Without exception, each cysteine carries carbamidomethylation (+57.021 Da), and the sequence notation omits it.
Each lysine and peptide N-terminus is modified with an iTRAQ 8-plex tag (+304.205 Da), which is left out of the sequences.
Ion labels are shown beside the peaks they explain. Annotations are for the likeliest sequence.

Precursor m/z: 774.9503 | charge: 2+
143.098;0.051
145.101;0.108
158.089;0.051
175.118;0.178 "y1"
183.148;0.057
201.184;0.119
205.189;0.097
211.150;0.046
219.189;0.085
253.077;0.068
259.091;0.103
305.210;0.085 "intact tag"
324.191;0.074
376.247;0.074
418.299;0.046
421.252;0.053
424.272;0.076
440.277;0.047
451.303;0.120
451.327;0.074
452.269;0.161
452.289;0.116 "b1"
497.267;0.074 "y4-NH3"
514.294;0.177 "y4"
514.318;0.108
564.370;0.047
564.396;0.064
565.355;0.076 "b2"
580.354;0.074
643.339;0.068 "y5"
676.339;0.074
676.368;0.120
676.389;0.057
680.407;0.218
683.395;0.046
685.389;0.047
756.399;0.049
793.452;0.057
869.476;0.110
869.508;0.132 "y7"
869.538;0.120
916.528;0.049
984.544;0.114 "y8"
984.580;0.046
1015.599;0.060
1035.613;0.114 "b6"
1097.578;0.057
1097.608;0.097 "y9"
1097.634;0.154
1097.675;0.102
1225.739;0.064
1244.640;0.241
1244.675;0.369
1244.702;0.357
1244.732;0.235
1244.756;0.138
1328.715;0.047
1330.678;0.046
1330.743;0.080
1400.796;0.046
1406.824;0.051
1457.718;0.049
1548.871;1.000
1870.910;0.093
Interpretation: FLDLLEPLER
P(correct): 99%
Calculated mass: 1547.8866 Da; Taxon: Felis catus

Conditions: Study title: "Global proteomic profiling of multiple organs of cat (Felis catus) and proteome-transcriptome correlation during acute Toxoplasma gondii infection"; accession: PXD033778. Sample: Felis catus. Conditions of this sample: time: 7 days post-infection. Cleaved with trypsin. Analysis was carried out on TripleTOF 5600.